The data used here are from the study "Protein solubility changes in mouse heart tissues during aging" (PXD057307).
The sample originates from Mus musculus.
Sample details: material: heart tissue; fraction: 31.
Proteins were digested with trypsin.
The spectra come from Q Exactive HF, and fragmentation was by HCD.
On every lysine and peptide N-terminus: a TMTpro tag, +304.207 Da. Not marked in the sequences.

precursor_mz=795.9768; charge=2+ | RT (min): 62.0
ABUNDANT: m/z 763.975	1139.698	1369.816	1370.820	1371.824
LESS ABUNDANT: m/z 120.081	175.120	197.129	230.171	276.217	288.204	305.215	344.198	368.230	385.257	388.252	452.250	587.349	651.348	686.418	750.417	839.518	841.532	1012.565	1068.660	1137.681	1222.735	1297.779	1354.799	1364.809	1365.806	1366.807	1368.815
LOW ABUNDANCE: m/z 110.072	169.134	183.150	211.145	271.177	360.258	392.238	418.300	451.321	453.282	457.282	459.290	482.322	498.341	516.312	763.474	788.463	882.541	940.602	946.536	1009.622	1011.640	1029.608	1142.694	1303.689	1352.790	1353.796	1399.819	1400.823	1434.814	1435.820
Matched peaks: 175.120 y1; 288.204 y2; 385.257 y3; 498.341 y4; 841.532 y7; 940.602 y8; 1011.640 y9; 1068.660 y10; 1139.698 y11; 452.250 b1; 651.348 b4; 750.417 b5; 946.536 b7; 271.177 y2-17; 368.230 y3-17; 459.290 b2-64; 516.312 b3-64; 587.349 b4-64; 686.418 b5-64; 882.541 b7-64; 1029.608 b8-64; 1142.694 b9-64; 763.975 prec-64^2; 344.198 internal PVF; 457.282 internal PVFI; 120.081 immonium F; 305.215 cleaved tag
Potential peptides: {"M[+15.9949]AGAVPVFIPLR": "confident"}
Molecular formula: C68[13C]7H124N16[15N]2O17S; Error: +6.4 ppm; Matched intensity: 50%; Bond coverage: 10 of 11; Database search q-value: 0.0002; From protein: Kynurenine--oxoglutarate transaminase 3 (Kyat3, Q71RI9); Taxon: Mus musculus